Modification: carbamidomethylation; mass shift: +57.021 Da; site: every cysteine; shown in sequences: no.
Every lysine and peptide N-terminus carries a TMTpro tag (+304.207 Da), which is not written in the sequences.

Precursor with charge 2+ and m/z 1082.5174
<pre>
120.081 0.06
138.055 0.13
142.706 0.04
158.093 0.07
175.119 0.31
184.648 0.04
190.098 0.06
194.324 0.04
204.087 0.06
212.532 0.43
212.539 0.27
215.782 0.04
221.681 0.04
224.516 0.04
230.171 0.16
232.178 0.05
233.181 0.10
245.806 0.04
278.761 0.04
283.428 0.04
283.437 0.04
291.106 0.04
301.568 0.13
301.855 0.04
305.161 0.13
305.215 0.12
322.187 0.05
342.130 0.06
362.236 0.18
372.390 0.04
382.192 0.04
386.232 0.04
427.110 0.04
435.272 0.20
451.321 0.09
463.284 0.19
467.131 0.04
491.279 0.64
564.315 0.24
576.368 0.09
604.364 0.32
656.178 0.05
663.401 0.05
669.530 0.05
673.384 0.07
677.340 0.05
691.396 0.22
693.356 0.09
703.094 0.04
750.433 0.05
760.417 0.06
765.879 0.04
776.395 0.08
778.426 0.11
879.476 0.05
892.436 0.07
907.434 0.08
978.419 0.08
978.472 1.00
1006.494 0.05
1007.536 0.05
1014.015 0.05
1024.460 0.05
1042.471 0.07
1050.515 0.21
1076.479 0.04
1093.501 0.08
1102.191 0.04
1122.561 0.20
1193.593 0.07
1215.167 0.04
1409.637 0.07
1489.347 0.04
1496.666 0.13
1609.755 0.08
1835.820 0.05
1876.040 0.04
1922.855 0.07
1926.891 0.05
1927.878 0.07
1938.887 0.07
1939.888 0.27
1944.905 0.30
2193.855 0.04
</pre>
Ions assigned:
immonium F	120.081
y1-NH3	158.093
y1	175.119
y2-NH3	305.161
tag ion	305.215
y2	322.187
b1	362.236
y3	435.272
a2	463.284
b2	491.279
y4	564.315
a3	576.368
b3	604.364
a4	663.401
b4-H2O	673.384
b4	691.396
y5	693.356
a5	750.433
b5-H2O	760.417
b5	778.426
b6	879.476
y7-CH4SO	907.434
y8-CH4SO	978.472
b7	1007.536
y8-H2O	1024.460
y8	1042.471
precursor-CH4SO++	1050.515
y9-CH4SO	1093.501
b8	1122.561
b9	1193.593
y12-CH4SO	1409.637
y13-CH4SO	1496.666
y14-CH4SO	1609.755
Peptide candidates:
1. GEISSTQDAM[Oxidation]MEEIFR, probability 60%
2. GEISSTQDAMM[Oxidation]EEIFR, probability 40%
The peaks do not settle the modification site.
From protein: Bleomycin hydrolase (Blmh, P70645); Taxon: Rattus norvegicus; Neutral mass: 2163.020 Da

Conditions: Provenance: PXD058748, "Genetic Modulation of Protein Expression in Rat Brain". Sample species: Rattus norvegicus. Conditions of this sample: material: whole brain. Digested with trypsin. Acquired on Orbitrap Fusion with HCD.